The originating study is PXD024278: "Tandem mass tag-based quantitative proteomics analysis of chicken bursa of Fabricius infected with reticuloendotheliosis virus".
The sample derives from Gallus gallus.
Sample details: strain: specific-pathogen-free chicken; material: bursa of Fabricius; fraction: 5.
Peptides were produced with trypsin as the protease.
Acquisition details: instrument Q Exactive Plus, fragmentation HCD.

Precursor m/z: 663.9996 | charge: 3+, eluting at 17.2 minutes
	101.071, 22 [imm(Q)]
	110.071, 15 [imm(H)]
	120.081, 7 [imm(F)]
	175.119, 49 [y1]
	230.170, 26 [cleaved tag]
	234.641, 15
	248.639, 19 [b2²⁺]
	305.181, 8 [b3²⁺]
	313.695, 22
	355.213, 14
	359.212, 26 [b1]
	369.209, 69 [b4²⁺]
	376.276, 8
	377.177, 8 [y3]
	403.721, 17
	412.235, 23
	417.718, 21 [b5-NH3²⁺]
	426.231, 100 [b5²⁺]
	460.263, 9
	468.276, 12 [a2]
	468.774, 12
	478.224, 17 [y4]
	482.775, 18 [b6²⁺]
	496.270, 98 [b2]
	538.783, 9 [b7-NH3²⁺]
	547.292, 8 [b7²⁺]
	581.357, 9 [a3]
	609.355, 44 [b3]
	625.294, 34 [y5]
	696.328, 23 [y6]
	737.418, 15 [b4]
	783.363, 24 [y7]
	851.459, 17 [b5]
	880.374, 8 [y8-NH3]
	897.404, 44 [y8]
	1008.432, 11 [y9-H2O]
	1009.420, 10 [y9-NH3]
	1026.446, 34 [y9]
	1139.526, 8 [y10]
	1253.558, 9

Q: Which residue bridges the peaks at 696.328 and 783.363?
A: For a gap of 87.035, the match is serine (S), with residue mass 87.032.

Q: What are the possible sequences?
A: (tmt)-EHLQNLENSAFTSDR (firm)

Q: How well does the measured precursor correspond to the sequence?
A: The calculated m/z equals 663.9991; accordingly, the error equals +0.8 ppm.

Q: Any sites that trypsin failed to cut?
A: It has none.